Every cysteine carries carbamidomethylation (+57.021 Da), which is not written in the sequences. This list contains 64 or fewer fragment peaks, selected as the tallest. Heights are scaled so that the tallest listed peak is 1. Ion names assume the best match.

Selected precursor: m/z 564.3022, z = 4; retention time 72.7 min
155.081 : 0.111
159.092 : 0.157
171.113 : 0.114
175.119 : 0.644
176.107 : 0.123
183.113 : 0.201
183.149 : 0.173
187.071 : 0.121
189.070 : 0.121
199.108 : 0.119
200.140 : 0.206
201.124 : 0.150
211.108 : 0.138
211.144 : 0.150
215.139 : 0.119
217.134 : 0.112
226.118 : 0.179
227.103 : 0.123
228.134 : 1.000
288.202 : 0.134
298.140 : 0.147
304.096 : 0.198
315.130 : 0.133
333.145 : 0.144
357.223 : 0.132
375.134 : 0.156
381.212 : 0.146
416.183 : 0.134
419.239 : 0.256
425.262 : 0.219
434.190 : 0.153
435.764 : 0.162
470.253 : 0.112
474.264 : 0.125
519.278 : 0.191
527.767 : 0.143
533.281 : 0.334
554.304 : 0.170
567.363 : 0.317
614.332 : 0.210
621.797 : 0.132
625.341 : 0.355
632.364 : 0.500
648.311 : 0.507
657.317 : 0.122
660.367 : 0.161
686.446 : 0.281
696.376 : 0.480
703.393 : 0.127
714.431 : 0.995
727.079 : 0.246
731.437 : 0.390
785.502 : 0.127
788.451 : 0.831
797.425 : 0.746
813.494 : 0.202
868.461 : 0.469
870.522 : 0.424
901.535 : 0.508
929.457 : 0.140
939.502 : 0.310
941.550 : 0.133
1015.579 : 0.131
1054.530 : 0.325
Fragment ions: y1 +R = 175.119, y2 +I = 288.202, y3 +H = 425.262, y4 +E = 554.304, y5 +A = 625.341, y6 +A = 696.376, y7 +T = 797.425, y8 +A = 868.461, y9 +A = 939.502, y9²⁺ = 470.253, y10 +D = 1054.530, y10²⁺ = 527.767, y12²⁺ +GM = 621.797, y13²⁺ +A = 657.317, b2 +SL = 201.124, b3 +R = 357.223, b5 +PL = 567.363, b6 +F = 714.431, b7 +V = 813.494, b8 +G = 870.522, b8²⁺ = 435.764, b9 +A = 941.550, y13-H2O²⁺ = 648.311, b2-H2O = 183.113, a7 = 785.502, internal PL-CO = 183.149, internal DA = 187.071, internal GM = 189.070, internal PL = 211.144, internal VGA = 228.134, internal GMD = 304.096, internal AGMD = 375.134
Top candidate: SLRPLFVGAAGMDAATAAEHIR
Assignment confidence: confident, 99%
Modified residues: none
Intensity explained: 59%
From protein: Endonuclease V (MXAN_7049, Q1CWR1)
Location: 121-142
Protein's organism: Myxococcus xanthus
Observed mass: 2253.180 Da
Stretches of unproven order: S1-L2, P4-L5, G11-M12

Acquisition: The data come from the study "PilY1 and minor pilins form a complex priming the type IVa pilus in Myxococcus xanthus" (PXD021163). Material from Myxococcus xanthus DK 1622 was analysed. Experimental condition: strain: DK1622 derivative. Enzyme: trypsin. Which instrument? Q Exactive.